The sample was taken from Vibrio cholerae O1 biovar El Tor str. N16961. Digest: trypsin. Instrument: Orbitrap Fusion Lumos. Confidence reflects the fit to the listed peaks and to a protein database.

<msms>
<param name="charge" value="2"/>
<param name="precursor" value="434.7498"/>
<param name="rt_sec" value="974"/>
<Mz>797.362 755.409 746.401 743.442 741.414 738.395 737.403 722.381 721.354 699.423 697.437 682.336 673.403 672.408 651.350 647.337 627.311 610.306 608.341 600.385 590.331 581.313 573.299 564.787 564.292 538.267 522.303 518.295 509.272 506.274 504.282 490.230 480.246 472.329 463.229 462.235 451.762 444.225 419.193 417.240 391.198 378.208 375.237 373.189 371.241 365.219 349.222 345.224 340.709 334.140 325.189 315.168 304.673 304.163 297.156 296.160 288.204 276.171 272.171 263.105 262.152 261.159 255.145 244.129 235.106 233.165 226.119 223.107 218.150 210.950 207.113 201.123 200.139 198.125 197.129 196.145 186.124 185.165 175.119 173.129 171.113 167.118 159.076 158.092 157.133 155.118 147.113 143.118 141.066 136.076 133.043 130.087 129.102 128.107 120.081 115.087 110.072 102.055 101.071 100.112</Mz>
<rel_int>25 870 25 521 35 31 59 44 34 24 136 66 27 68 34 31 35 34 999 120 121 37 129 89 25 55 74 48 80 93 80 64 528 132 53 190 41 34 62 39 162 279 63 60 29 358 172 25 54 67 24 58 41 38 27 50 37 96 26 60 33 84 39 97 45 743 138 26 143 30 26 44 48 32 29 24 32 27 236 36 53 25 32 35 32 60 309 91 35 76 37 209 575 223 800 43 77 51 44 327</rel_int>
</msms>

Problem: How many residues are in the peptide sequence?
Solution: Its length is 7 residues.

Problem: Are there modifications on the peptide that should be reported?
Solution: No modification to report.

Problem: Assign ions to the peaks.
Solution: y1 at 147.11; y2 at 218.15; y3 at 365.22; y4 at 480.25; y5 at 608.34; y5²⁺ at 304.67; y6 at 755.41; y6²⁺ at 378.21; b2 at 261.16; b4 at 504.28; b5 at 651.35; b6 at 722.38; y1-H2O at 129.10; y1-NH3 at 130.09; y2-H2O at 200.14; y2-NH3 at 201.12; y4-H2O at 462.24; y5-H2O at 590.33; y5-NH3²⁺ at 296.16; y6-H2O at 737.40; b3-H2O at 371.24; b4-NH3²⁺ at 244.13; a2 at 233.17; internal DF-CO at 235.11; internal DF at 263.11; internal FK at 276.17; internal DFA at 334.14; internal FKD at 391.20; internal FKDF at 538.27; Imm-F at 120.08

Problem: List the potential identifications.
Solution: LFKDFAK
Reliability: near certain

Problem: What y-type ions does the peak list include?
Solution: y1, y2, y3, y4, y5 and y6.